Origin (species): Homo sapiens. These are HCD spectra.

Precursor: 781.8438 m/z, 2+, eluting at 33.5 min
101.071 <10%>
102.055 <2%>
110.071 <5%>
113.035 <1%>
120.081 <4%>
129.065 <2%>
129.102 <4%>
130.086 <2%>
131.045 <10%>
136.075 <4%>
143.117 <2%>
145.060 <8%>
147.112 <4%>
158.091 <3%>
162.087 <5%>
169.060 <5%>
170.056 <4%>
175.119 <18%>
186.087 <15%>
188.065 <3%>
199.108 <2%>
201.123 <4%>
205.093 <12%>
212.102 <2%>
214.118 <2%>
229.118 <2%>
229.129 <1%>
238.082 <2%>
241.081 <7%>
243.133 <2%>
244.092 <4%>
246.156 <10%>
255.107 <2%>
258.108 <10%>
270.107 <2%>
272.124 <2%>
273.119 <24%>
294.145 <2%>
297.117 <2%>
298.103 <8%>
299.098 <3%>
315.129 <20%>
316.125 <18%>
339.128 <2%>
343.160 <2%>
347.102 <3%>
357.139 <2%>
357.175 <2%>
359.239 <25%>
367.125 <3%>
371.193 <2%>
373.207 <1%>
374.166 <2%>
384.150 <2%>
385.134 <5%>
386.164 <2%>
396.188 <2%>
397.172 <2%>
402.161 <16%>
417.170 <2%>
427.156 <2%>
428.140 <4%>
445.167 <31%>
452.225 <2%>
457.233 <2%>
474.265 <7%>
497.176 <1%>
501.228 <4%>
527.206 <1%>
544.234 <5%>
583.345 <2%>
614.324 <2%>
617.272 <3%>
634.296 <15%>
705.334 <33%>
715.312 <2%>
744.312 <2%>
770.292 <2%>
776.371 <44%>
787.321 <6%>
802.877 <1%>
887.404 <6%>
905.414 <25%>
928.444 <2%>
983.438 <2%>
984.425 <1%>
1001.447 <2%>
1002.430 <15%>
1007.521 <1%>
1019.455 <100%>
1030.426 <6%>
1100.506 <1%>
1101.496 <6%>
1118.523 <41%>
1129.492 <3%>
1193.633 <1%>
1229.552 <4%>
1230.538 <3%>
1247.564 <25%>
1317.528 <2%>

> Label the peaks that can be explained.
175.119 -> y(1) +R, 246.156 -> y(2) +A, 359.239 -> y(3) +I, 474.265 -> y(4) +D, 634.296 -> y(5) +C(+57.02), 705.334 -> y(6) +A, 776.371 -> y(7) +A, 905.414 -> y(8) +E, 1019.455 -> y(9) +N, 1118.523 -> y(10) +V, 1247.564 -> y(11) +E, 131.045 -> b(1) +(+43.01)-S, 188.065 -> b(2) +G, 316.125 -> b(3) +Q, 445.167 -> b(4) +E, 544.234 -> b(5) +V, 787.321 -> b(7) +NE, 1317.528 -> b(12), 158.091 -> y(1)-NH3, 229.129 -> y(2)-NH3, 617.272 -> y(5)-NH3, 887.404 -> y(8)-H2O, 1001.447 -> y(9)-H2O, 1002.430 -> y(9)-NH3, 501.228 -> y(9)-H2O 2+, 1100.506 -> y(10)-H2O, 1101.496 -> y(10)-NH3, 1229.552 -> y(11)-H2O, 1230.538 -> y(11)-NH3, 170.056 -> b(2)-H2O, 299.098 -> b(3)-NH3, 427.156 -> b(4)-H2O, 428.140 -> b(4)-NH3, 527.206 -> b(5)-NH3, 770.292 -> b(7)-NH3, 417.170 -> a(4), 186.087 -> internal-GQ, 201.123 -> internal-EV-CO, 214.118 -> internal-VN, 229.118 -> internal-EV, 244.092 -> internal-NE, 258.108 -> internal-QE, 272.124 -> internal-EAA, 297.117 -> internal-GQE-H2O, 315.129 -> internal-GQE, 343.160 -> internal-EVN, 347.102 -> internal-AC(+57.02)D, 357.175 -> internal-QEV, 386.164 -> internal-NEAA, 101.071 -> immonium Q, 102.055 -> immonium E

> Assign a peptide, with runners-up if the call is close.
(+43.01)-SGQEVNEAAC(+57.02)DIAR
Est. probability: 99%

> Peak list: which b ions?
b1, b2, b3, b4, b5, b7 and b12.